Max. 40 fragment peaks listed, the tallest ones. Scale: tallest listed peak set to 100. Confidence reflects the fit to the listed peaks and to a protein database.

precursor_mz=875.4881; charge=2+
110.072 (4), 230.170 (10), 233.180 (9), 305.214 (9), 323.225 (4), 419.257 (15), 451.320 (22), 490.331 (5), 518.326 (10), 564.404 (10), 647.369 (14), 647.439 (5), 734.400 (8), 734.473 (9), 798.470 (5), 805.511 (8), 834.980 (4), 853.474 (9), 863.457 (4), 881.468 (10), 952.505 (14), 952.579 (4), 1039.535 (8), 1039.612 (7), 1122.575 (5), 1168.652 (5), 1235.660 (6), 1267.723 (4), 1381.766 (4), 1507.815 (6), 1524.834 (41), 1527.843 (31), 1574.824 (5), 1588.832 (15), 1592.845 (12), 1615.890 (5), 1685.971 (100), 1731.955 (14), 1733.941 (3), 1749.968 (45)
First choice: [+304.2071]-NVESFASM[+15.9949]LK[+304.2071]
Estimated probability: 0.99
Other contenders: none
Explained intensity: 47% | Bond coverage: 9 of 9 | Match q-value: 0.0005 | From protein: 28S ribosomal protein S28, mitochondrial (MRPS28, A0A9F2WJF4) | Protein positions: 57-66 | Protein's organism: Python bivittatus | Measured neutral mass: 1748.962 Da
Assignments: {"intact tag": 305.21, "b(1)": 419.26, "y(1)": 451.32, "a(2)": 490.33, "b(2)": 518.33, "y(2)": 564.40, "b(3)": 647.37, "y(3)-CH4SO": 647.44, "b(4)": 734.40, "y(4)-CH4SO": 734.47, "y(4)": 798.47, "y(5)-CH4SO": 805.51, "a(5)": 853.47, "b(5)-H2O": 863.46, "b(5)": 881.47, "b(6)": 952.51, "y(6)-CH4SO": 952.58, "b(7)": 1039.54, "y(7)-CH4SO": 1039.61, "b(8)-CH4SO": 1122.58, "y(8)-CH4SO": 1168.65, "b(9)-CH4SO": 1235.66, "y(9)-CH4SO": 1267.72, "prec": 1749.97}

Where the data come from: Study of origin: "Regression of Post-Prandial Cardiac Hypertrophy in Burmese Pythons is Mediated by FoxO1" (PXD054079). Organism: Python bivittatus. Recorded for this sample: material: heart ventricle tissue; mixed: pooled feeding timepoints (TMT multiplex). The enzyme used for digestion was trypsin. Acquisition was done on Q Exactive HF-X. Processing: isotope clusters collapsed and converted to charge 1; other peaks left as measured.